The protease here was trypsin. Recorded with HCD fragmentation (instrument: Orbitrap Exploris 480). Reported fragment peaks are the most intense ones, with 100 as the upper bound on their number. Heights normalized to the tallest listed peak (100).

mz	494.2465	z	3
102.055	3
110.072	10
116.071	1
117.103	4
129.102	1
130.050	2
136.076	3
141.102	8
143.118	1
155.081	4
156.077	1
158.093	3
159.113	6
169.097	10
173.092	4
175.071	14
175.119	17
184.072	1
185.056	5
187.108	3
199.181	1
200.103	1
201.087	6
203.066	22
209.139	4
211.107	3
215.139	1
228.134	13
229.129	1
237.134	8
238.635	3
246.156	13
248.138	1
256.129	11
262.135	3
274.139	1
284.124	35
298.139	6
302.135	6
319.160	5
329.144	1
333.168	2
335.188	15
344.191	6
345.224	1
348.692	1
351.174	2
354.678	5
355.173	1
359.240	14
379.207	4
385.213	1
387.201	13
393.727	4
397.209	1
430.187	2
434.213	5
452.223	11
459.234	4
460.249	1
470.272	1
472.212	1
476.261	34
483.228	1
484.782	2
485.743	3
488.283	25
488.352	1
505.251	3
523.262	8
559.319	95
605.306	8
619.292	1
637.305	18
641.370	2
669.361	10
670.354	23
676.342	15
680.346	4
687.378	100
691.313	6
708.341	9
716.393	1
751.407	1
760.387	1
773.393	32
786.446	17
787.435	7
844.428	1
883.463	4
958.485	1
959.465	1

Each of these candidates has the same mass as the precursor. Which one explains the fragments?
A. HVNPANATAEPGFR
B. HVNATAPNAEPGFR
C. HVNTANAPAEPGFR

Answer: C
Matched b and y ion counts: 8 for A, 11 for B and 18 for C.

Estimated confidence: 99%
Fragment assignments:
175.119	y1
379.207	y3
476.261	y4
238.635	y4^2+
605.306	y5
676.342	y6
773.393	y7
387.201	y7^2+
844.428	y8
237.134	b2
351.174	b3
452.223	b4
523.262	b5
262.135	b5^2+
637.305	b6
319.160	b6^2+
708.341	b7
354.678	b7^2+
158.093	y1-NH3
459.234	y4-NH3
333.168	b3-H2O
434.213	b4-H2O
505.251	b5-H2O
619.292	b6-H2O
691.313	b7-NH3
209.139	a2
680.346	a7
284.124	int. EPG
298.139	int. PAE
102.055	immonium E
110.072	immonium H
Likely also present: DSVQAEIAR [z=2] - b2 203.066, y2 246.156, b3 302.135, y3 359.240, y4 488.283, y5 559.319, y6 687.378, y7 786.446